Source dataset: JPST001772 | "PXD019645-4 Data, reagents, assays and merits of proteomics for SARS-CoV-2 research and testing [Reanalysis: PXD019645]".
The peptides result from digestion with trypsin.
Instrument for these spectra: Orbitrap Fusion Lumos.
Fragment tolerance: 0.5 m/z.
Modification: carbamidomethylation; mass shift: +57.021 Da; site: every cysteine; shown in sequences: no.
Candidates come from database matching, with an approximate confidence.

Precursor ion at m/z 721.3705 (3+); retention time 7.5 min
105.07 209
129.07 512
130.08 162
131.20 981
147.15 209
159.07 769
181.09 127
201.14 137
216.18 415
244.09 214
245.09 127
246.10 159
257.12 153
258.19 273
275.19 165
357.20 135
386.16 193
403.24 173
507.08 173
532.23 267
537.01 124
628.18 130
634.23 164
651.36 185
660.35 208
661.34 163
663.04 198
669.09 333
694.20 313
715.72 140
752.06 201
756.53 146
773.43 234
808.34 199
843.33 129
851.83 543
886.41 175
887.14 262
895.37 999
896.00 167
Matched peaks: y1 +K 147.15 | y2 +Q 275.19 | y3 +Q 403.24 | y4 +E 532.23 | y5 +K 660.35 | y6 +L 773.43 | y11++ 694.20 | y13++ +LD 808.34 | y14++ +S 851.83 | y15++ +S 895.37 | y17+++ +SQ 669.09 | b2 +SA 159.07 | b3 +S 246.10 | b14++ 752.06 | y1-H2O 129.07 | y2-H2O 257.12 | y3-NH3 386.16 | b4-NH3 357.20 | a2 131.20 | precursor-H2O+++ 715.72
Peptide call: SASQSSLDKLDQELKEQQK 99%
Modified residues: none
Elemental formula: C89H152N26O36
Monoisotopic mass: 2161.0863 Da
Share of listed intensity explained: 65%
Bonds covered: 12 of 18
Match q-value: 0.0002
Order taken from the database: S1-A2, L7-D8, K9-E13